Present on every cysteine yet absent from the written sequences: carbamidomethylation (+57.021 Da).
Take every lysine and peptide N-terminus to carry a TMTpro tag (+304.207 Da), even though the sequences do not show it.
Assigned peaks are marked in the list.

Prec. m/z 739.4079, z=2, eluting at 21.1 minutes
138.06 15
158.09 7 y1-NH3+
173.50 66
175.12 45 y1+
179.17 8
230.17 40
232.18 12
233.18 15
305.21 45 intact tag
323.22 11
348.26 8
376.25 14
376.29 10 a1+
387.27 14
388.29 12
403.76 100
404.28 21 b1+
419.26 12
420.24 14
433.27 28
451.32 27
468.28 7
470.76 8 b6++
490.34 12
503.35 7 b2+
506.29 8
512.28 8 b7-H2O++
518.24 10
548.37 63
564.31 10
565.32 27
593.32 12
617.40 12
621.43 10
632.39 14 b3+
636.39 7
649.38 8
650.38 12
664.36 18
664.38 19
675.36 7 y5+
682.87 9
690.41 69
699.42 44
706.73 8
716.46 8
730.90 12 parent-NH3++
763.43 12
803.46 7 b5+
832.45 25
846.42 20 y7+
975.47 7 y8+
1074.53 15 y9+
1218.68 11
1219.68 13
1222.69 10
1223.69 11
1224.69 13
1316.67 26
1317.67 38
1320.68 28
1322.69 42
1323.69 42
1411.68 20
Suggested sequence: VVEGNHTVYR
Confidence in the match: 90%
Modifications: only the fixed ones
Formula: C59[13C]7H105N17[15N]2O19
Theoretical neutral mass: 1476.8010 Da
Mass error: +0.2 ppm
Share of listed intensity explained: 18%
Backbone bonds with an ion: 6 of 9
Organism: Rattus norvegicus

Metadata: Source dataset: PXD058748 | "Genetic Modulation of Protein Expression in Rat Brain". Species of origin: Rattus norvegicus. Digestion enzyme: trypsin. Peptides were fragmented with HCD and the spectra were recorded on Orbitrap Fusion.